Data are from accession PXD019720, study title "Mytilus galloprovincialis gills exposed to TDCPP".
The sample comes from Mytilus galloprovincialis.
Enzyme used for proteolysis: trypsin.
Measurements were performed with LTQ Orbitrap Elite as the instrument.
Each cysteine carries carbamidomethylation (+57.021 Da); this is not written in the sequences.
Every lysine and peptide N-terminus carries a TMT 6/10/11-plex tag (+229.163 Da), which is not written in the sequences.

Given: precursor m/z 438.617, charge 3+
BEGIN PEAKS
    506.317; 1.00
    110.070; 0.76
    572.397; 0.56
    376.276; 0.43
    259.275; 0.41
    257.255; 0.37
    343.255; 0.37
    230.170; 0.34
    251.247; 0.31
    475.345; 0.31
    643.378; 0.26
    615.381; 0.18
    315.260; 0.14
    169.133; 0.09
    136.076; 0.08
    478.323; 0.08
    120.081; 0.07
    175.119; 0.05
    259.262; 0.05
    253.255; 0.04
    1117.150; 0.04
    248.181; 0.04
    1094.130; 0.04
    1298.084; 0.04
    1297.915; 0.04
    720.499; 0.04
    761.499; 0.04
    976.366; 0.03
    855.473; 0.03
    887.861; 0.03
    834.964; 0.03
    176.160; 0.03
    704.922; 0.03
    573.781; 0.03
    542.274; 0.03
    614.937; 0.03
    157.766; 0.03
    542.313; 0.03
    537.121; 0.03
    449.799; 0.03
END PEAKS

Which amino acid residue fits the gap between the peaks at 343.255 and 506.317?
The distance between the peaks is 163.062, which fits the residue mass of tyrosine (Y), 163.063.

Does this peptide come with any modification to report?
No reportable modification.

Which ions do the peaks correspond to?
y1+ +K	376.276
y2+ +V	475.345
y3+ +P	572.397
b1+ +I	343.255
b2+ +Y	506.317
b3+ +H	643.378
a1+	315.260
a2+	478.323
a3+	615.381
imm(H)	110.070
imm(Y)	136.076
tag ion	230.170

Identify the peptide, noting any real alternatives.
{"IYHVPVK": "98%"}

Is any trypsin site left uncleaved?
Zero missed sites.

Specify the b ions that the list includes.
b1, b2 and b3.

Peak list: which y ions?
y1, y2 and y3.

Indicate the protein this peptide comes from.
Lysophospholipase III (MGAL_10B029264, A0A8B6G877), residues 748 to 754 (shared; other genes: 1).